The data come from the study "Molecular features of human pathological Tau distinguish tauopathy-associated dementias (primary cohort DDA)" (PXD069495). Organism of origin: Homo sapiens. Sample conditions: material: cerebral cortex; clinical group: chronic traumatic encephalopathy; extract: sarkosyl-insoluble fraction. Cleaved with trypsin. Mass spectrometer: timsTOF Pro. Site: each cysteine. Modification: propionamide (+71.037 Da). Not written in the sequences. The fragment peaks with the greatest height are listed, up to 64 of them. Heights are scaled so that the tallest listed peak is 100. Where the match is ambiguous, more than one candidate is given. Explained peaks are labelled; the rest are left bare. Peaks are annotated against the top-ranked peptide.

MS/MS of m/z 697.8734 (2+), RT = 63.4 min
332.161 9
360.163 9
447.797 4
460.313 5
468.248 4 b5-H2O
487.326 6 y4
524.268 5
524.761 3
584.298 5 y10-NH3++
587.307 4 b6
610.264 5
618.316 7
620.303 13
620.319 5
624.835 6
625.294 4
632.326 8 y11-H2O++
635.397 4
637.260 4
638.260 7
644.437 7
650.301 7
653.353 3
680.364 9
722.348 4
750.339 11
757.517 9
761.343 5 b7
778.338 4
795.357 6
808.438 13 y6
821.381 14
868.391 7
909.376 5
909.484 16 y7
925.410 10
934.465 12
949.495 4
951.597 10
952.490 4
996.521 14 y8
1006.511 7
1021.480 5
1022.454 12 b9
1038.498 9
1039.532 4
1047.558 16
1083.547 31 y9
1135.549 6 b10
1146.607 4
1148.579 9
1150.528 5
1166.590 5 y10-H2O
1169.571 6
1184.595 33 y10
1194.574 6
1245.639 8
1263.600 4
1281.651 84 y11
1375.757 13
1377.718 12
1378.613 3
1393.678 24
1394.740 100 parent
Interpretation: LPTSSTCFNLLK [firm, 99%]
Modifications: only the fixed ones; Chemical formula: C62H103N15O19S; Calculated mass: 1393.7275 Da; Precursor mass error: +3.4 ppm; Intensity explained: 50%; Bonds covered: 10 of 11; Source protein: Ubiquitin-protein ligase E3B (UBE3B, Q7Z3V4); Position in protein: 1030-1041; Protein's organism: Homo sapiens